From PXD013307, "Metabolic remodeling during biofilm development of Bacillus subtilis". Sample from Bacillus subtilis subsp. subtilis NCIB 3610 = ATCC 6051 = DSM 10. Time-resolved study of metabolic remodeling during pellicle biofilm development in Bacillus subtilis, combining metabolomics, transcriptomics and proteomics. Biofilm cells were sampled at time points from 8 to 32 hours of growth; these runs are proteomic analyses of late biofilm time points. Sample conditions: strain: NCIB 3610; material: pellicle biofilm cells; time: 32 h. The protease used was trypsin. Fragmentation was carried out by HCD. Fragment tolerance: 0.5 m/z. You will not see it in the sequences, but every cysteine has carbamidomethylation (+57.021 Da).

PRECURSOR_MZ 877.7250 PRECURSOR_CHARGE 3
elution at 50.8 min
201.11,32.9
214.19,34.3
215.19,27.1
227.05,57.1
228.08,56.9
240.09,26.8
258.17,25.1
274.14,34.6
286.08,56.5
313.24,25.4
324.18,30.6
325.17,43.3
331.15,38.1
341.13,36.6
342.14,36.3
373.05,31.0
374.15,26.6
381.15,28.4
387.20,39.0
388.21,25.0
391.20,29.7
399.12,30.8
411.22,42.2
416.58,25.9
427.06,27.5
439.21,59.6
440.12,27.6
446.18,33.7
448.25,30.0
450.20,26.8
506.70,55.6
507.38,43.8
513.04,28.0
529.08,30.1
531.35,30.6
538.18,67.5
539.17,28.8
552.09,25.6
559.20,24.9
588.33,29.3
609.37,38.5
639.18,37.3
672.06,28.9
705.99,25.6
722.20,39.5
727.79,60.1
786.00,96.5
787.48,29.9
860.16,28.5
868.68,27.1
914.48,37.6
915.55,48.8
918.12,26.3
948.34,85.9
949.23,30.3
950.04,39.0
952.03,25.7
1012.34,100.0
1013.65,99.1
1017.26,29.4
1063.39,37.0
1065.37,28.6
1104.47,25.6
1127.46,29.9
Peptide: EGVLCLLSDSTNSENPEFTM[Oxidation]SER - probable
Mods: oxidation on M20
Molecular formula: C107H171N29O44S2
Mass error: +2.1 ppm
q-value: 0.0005
From protein: Ribonuclease J1 (rnjA, Q45493)
Protein's organism: Bacillus subtilis
Neutral mass: 2630.153 Da
Order not shown by the fragments: E1-V3, L6-T11, S13-N15, P16-F18, S21-R23
Assigned peaks: 391.20 y3; 538.18 y4; 639.18 y5; 1012.34 y8; 506.70 y8(2+); 672.06 y11(2+); 286.08 b3; 399.12 b4; 559.20 b5; 588.33 b11(2+); 381.15 b4-H2O; 914.48 b17-H2O(2+); 258.17 a3; 539.17 y4 13C